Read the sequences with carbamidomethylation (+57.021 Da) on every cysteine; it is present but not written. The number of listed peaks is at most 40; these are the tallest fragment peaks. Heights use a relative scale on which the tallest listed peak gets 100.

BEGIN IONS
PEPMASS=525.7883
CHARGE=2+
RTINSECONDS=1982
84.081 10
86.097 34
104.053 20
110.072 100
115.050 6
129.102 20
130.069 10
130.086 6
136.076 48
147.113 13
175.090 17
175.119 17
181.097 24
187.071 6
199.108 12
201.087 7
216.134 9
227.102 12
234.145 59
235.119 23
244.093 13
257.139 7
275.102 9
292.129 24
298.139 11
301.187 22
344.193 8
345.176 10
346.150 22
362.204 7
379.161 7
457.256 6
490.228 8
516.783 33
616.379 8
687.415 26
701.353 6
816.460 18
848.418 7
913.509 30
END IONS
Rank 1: HPEAVAAISR (very strong, 99%)
Elemental formula: C45H75N15O14 | Matched intensity: 49% | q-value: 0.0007 | Stretches of unproven order: V5-S9
Peak labels:
- 86.097: immonium L/I
- 110.072: immonium H
- 175.119: y1
- 199.108: internal PE-CO
- 201.087: internal EA
- 227.102: internal PE
- 235.119: b2
- 298.139: internal PEA
- 346.150: b3-H2O
- 457.256: y9++
- 516.783: parent-H2O++
- 616.379: y6
- 687.415: y7
- 816.460: y8
- 913.509: y9

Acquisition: Sample conditions: organism: human gut metagenome; material: feces. Proteolysis was carried out with trypsin. Recorded on Q Exactive HF.